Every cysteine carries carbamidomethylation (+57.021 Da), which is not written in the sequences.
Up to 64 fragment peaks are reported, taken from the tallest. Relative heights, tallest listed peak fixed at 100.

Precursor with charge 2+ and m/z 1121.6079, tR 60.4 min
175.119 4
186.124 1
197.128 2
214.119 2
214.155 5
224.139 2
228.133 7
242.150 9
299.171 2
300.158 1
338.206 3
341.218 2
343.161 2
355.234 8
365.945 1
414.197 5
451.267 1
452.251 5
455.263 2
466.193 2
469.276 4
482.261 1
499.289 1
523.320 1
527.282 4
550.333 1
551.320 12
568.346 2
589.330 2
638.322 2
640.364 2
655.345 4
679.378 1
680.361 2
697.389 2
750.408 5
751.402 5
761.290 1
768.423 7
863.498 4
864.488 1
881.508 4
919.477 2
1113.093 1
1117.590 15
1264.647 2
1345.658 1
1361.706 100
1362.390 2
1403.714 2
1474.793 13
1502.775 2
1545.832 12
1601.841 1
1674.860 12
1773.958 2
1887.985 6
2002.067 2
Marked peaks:
mz,ion
175.119,y1
186.124,internal-NV-CO
214.119,internal-NV
214.155,a2
224.139,b2-H2O
228.133,internal-IN
242.150,b2
300.158,internal-VEA
338.206,b3-NH3
341.218,internal-LIN
343.161,internal-NVE
355.234,b3
414.197,internal-NVEA
451.267,b4-H2O
452.251,b4-NH3
455.263,internal-LPFP
469.276,b4
550.333,b5-H2O
551.320,b5-NH3
568.346,b5
589.330,y5
679.378,b6-H2O
680.361,b6-NH3
697.389,b6
750.408,b7-H2O
751.402,b7-NH3
768.423,b7
863.498,b8-H2O
864.488,b8-NH3
881.508,b8
919.477,y9
1113.093,precursor-NH3^2+
1117.590,y11
1264.647,y12
1361.706,y13
1474.793,y14
1545.832,y15
1674.860,y16
1773.958,y17
1887.985,y18
Plausible peptides:
1. QLINVEALPFPTGTATAETIR (prob. 99%)
Modified residues: none; Formula: C100H164N26O32; Calculated monoisotopic mass: 2241.2005 Da; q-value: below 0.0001; Protein match: Oligopeptide transporter, OPT family (MXAN_2405, Q1D9P8); Residues: 170-190; Stretches of unproven order: Q1-L2, P11-T12, G13-T16, A17-I20

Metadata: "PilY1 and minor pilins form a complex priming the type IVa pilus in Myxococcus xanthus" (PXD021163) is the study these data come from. Organism of origin: Myxococcus xanthus DK 1622. The proteins were cleaved with trypsin. The experiment used Q Exactive as its mass spectrometer.